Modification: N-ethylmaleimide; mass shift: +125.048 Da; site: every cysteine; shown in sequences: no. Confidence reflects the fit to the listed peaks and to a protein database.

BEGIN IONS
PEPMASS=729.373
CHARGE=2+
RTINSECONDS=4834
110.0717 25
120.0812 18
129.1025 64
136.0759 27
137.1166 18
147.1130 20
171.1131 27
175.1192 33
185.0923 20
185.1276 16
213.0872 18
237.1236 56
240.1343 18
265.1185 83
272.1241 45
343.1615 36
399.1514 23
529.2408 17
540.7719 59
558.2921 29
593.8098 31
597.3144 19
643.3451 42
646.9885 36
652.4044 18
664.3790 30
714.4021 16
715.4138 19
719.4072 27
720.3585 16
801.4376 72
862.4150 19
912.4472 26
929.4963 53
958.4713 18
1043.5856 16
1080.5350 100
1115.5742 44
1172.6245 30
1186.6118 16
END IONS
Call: GDVAWQHTQLFR
Assignment confidence: secure
PTMs: none
Calculated mass: 1456.7211 Da
Share of listed intensity explained: 39%
Bonds covered: 7 of 11
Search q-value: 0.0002
Species: Drosophila melanogaster
Order not fixed by the main ion series: G1-D2, T8-F11
Peak assignments: y1 at 175.1192, y5 at 664.3790, y6 at 801.4376, y7 at 929.4963, y8 at 1115.5742, y8++ at 558.2921, y9 at 1186.6118, y9++ at 593.8098, y10++ at 643.3451, b3 at 272.1241, b4 at 343.1615, b5 at 529.2408, parent-H2O++ at 720.3585, immonium H at 110.0717, immonium F at 120.0812

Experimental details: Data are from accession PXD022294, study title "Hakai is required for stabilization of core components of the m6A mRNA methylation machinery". The sample originates from Drosophila melanogaster. Conditions of this sample: strain: S2R+; material: cells; silac mix: Hakai knockdown (heavy) vs lacZ control knockdown (light), forward. The protease used was trypsin. Fragment spectra were generated by HCD and measured on Q Exactive Plus.